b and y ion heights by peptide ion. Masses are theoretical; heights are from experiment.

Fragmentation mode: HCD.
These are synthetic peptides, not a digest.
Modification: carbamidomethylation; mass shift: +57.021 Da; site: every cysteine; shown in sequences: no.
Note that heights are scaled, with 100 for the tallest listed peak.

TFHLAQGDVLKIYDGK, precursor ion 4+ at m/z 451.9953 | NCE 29
<pre>
#1 147.113   24 (y1)
#2 204.134   100 (y2)
#3 285.655   10 (b5^2)
#4 319.161   18 (y3)
#5 349.685   3 (b6^2)
#6 362.205   15 (y6^2)
#7 386.182   48 (b3)
#8 418.747   26 (y7^2)
#9 435.709   9 (b8^2)
#10 468.282   28 (y8^2)
#11 482.225   42 (y4)
#12 485.243   4 (b9^2)
#13 499.266   24 (b4)
#14 519.619   21 (y14^3)
#15 525.795   20 (y9^2)
#16 554.306   79 (y10^2)
#17 568.642   37 (y15^3)
#18 570.303   33 (b5)
#19 595.309   57 (y5)
#20 618.335   13 (y11^2)
#21 653.854   16 (y12^2)
#22 662.375   5 (b12^2)
#23 698.362   4 (b6)
#24 710.396   28 (y13^2)
#25 723.404   44 (y6)
#26 755.383   5 (b7)
#27 836.488   19 (y7)
#28 870.410   16 (b8)
#29 935.556   5 (y8)
#30 969.479   7 (b9)
#31 1107.604   5 (y10)
</pre>

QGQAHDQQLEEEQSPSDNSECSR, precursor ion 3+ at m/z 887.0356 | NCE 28
<pre>
#1 422.182   9 (y3)
#2 503.739   9 (b9^2)
#3 526.209   52 (y9^2)
#4 568.260   10 (b10^2)
#5 569.725   22 (y10^2)
#6 632.781   10 (b11^2)
#7 697.303   21 (b12^2)
#8 752.299   19 (y6)
#9 761.332   22 (b13^2)
#10 804.848   12 (b14^2)
#11 867.326   11 (y7)
#12 1051.411   100 (y9)
#13 1135.513   10 (b10)
#14 1138.443   41 (y10)
</pre>

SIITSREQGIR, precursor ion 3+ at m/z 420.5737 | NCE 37
<pre>
#1 175.119   100 (y1)
#2 201.123   14 (b2)
#3 288.203   20 (y2)
#4 345.224   4 (y3)
#5 379.717   2 (y6^2)
#6 423.233   8 (y7^2)
#7 473.757   33 (y8^2)
#8 530.299   55 (y9^2)
#9 602.326   8 (y5)
</pre>

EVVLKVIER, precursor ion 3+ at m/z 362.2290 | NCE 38
<pre>
#1 175.119   86 (y1)
#2 229.118   3 (b2)
#3 304.162   19 (y2)
#4 322.708   13 (y5^2)
#5 379.250   3 (y6^2)
#6 417.246   53 (y3)
#7 516.314   100 (y4)
#8 644.409   49 (y5)
#9 757.493   13 (y6)
</pre>

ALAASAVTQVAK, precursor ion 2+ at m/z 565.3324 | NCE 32
<pre>
#1 147.113   21 (y1)
#2 185.128   100 (b2)
#3 218.150   11 (y2)
#4 256.166   72 (b3)
#5 317.218   9 (y3)
#6 327.203   12 (b4)
#7 402.235   3 (y8^2)
#8 414.235   6 (b5)
#9 445.277   10 (y4)
#10 485.272   4 (b6)
#11 546.325   35 (y5)
#12 584.340   3 (b7)
#13 645.393   37 (y6)
#14 716.430   34 (y7)
#15 803.462   78 (y8)
#16 874.499   55 (y9)
#17 945.536   74 (y10)
</pre>

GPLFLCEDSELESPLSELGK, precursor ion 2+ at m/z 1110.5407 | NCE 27
<pre>
#1 147.113   8 (y1)
#2 155.081   21 (b2)
#3 204.134   36 (y2)
#4 268.166   51 (b3)
#5 317.218   30 (y3)
#6 415.234   34 (b4)
#7 446.261   13 (y4)
#8 528.318   48 (b5)
#9 533.293   35 (y5)
#10 688.349   21 (b6)
#11 743.430   88 (y7)
#12 817.391   15 (b7)
#13 830.462   100 (y8)
#14 846.885   7 (y15^2)
#15 903.427   7 (y16^2)
#16 932.418   21 (b8)
#17 959.504   47 (y9)
#18 976.961   13 (y17^2)
#19 1019.450   7 (b9)
#20 1072.589   45 (y10)
#21 1082.030   5 (y19^2)
#22 1148.493   16 (b10)
#23 1201.631   25 (y11)
#24 1261.577   15 (b11)
#25 1288.663   34 (y12)
#26 1390.620   25 (b12)
#27 1403.690   40 (y13)
#28 1477.651   18 (b13)
#29 1532.733   36 (y14)
#30 1687.788   6 (b15)
#31 1692.763   87 (y15)
#32 1805.847   39 (y16)
#33 1952.916   8 (y17)
</pre>

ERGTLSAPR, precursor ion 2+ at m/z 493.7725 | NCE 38
<pre>
#1 175.119   50 (y1)
#2 272.166   22 (y5^2)
#3 272.172   22 (y2)
#4 286.151   11 (b2)
#5 429.251   100 (y8^2)
#6 430.241   50 (y4)
#7 543.325   23 (y5)
#8 701.394   65 (y7)
#9 715.373   49 (b7)
#10 812.426   14 (b8)
</pre>

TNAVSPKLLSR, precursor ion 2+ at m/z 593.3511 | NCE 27
<pre>
#1 175.119   5 (y1)
#2 216.098   33 (b2)
#3 262.151   2 (y2)
#4 287.135   73 (b3)
#5 357.237   6 (y6^2)
#6 375.235   3 (y3)
#7 386.203   17 (b4)
#8 400.753   11 (y7^2)
#9 450.287   9 (y8^2)
#10 473.235   8 (b5)
#11 485.806   41 (y9^2)
#12 488.319   5 (y4)
#13 542.827   17 (y10^2)
#14 713.467   49 (y6)
#15 800.499   100 (y7)
#16 899.567   33 (y8)
#17 924.551   2 (b9)
#18 970.604   24 (y9)
</pre>